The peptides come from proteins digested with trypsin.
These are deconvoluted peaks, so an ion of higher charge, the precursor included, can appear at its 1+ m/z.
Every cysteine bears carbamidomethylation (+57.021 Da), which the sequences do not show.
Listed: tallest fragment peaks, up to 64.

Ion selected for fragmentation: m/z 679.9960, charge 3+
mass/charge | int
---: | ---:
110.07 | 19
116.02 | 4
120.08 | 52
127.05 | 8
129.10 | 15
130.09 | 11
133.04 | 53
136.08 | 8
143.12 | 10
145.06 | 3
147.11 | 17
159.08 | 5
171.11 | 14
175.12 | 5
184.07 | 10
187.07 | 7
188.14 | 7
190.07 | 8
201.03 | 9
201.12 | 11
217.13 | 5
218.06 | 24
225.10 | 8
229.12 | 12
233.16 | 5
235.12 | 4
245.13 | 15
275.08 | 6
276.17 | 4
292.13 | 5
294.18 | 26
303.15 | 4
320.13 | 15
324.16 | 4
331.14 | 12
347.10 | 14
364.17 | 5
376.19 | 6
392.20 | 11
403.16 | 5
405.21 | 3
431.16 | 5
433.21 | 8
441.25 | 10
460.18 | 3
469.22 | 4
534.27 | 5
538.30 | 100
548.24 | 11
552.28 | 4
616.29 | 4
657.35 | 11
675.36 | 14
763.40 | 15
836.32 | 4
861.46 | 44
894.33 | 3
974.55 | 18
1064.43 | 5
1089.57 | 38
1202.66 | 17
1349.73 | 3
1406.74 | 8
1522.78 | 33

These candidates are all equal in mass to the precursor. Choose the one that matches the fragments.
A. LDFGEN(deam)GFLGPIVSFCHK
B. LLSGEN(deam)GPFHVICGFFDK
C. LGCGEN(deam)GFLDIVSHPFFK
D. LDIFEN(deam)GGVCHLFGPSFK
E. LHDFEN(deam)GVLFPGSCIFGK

C
Compare the matched b and y ions: 4 for A, 1 for B, 15 for C, 3 for D and 2 for E.

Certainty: 0.95
Explained peaks: y4+ = 538.30; Imm-C(cam) = 133.04; Imm-F = 120.08; y7+ = 861.46; y9+ = 1089.57; y2+ = 294.18; GC internal = 218.06; Imm-H = 110.07; y8+ = 974.55; y10+ = 1202.66; y1+ = 147.11; y1-H2O+ = 129.10; PF internal = 245.13; N(deam)GF internal = 320.13; CGE internal = 347.10; b2+ = 171.11; y5+ = 675.36; b3+ = 331.14; LD internal = 229.12; y1-NH3+ = 130.09; LD-CO internal = 201.12; PFF internal = 392.20; a2+ = 143.12; y3+ = 441.25; y12+ = 1406.74; GC-CO internal = 190.07; SH internal = 225.10; N(deam)GFL internal = 433.21; GE internal = 187.07; FLD internal = 376.19; GCG internal = 275.08; PF-CO internal = 217.13; GE-CO internal = 159.08; b10+ = 1064.43; y2-H2O+ = 276.17; a3+ = 303.15; SHPF internal = 469.22; HP internal = 235.12; b8+ = 836.32; VSH internal = 324.16; y11+ = 1349.73